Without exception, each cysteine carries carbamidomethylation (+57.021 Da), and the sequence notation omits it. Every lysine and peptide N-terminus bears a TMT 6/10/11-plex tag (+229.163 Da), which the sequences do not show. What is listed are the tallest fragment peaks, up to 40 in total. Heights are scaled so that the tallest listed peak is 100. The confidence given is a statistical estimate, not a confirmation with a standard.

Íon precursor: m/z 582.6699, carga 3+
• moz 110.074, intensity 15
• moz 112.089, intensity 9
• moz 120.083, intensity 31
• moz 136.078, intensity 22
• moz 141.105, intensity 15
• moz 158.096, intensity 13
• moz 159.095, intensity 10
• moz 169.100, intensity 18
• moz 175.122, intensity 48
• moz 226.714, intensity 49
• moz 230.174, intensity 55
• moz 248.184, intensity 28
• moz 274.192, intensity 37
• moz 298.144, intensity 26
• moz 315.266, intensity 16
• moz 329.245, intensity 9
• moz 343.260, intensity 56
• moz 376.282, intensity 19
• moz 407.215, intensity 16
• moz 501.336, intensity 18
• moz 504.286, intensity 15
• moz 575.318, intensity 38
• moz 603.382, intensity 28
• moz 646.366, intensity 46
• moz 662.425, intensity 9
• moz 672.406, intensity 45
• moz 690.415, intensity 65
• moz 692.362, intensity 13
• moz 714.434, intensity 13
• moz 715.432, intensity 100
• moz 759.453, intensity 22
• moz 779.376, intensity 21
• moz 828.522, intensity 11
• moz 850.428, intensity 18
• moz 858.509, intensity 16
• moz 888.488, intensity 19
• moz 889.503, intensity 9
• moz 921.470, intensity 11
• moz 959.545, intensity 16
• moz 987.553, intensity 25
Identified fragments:
112.089	imm. R-NH3
136.078	imm. Y
141.105	int PA-CO
158.096	y1-NH3
169.100	int PA
175.122	y1
230.174	tag ion
274.192	y2
298.144	int PAE
315.266	a1
343.260	b1
504.286	y4
603.382	b3
646.366	y6
662.425	a4
672.406	b4-H2O
690.415	b4
759.453	y7
858.509	b6
888.488	y8
889.503	y8 isotope
959.545	a7
987.553	b7
Putative peptide: LPYSPAELAATEVR
How sure: near certain
Runners-up: none found
Modifications: only the fixed ones; Elemental formula: C76[13C]4H129N18[15N]O24; Calculated mass: 1744.9562 Da; Share of listed intensity explained: 60%; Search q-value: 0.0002; Measured neutral mass: 1744.988 Da

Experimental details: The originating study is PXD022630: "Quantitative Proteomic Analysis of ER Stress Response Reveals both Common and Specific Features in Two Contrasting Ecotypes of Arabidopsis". The material is from Arabidopsis thaliana. The study compares the proteome response to endoplasmic reticulum stress, induced by tunicamycin, in seedlings of two Arabidopsis ecotypes (Col and Ler) differing in stress sensitivity, with a bzip28 bzip60 double mutant in the Col background as a further control. Untreated and treated seedlings were analysed in three biological replicates using TMT isobaric labelling, so each run holds a mix of conditions. Conditions of this sample: material: whole seedlings. The digestion used trypsin. Acquisition details: instrument Q Exactive, fragmentation HCD.